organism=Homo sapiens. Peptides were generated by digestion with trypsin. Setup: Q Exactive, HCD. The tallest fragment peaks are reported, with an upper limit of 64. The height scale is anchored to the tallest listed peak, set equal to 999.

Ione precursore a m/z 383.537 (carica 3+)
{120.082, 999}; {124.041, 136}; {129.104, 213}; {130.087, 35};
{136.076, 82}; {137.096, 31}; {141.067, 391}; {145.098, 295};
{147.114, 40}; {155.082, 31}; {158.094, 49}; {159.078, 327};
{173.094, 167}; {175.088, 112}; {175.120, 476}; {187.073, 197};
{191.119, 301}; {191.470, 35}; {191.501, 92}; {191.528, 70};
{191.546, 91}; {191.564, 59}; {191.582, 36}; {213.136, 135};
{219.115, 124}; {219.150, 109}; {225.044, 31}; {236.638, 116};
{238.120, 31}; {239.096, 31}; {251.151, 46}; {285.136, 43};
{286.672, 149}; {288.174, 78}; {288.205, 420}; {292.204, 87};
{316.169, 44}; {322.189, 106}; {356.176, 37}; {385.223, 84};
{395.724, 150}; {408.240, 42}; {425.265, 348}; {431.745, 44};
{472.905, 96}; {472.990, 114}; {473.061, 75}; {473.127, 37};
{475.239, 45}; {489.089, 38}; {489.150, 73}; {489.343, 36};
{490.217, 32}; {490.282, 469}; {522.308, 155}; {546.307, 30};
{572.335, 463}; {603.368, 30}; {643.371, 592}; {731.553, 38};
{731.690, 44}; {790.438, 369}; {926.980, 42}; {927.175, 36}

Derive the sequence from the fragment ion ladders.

Precursor m/z 383.537, charge 3+, neutral mass 1147.589 Da.

y series, reading in from the C-terminus, initial value water plus a proton (19.018):
y1 175.120: +156.102 = R
y2 288.205: +113.085 = L/I
y3 425.265: +137.060 = H
y4 572.335: +147.070 = F
y5 643.371: +71.036 = A
y6 790.438: +147.067 = F
Final y -> MH+: 358.16 = residues left unassigned

Together the steps give [358.16 Da]FAFHLR, with each open stretch written as its mass. L = Leu or Ile.

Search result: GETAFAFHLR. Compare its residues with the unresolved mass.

358.16: GETA, 358.149 by calculation
Whole peptide: calculated 1147.577 Da, measured 1147.589.

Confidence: near certain, 99%
Fragment ions:
immonium F	120.082
y5	643.371
y1	175.120
y4	572.335
y2	288.205
y6	790.438
y3	425.265
a2	159.078
internal AF-CO	191.119
internal TA-CO	145.098
b2	187.073
internal TA	173.094
y6 2+	395.724
y4 2+	286.672
y3 2+	213.136
internal AF	219.115
y5 2+	322.189
y1-NH3	158.094
internal HL	251.151
internal FH	285.136
y3-NH3	408.240
internal AFH	356.176
internal TA-H2O	155.082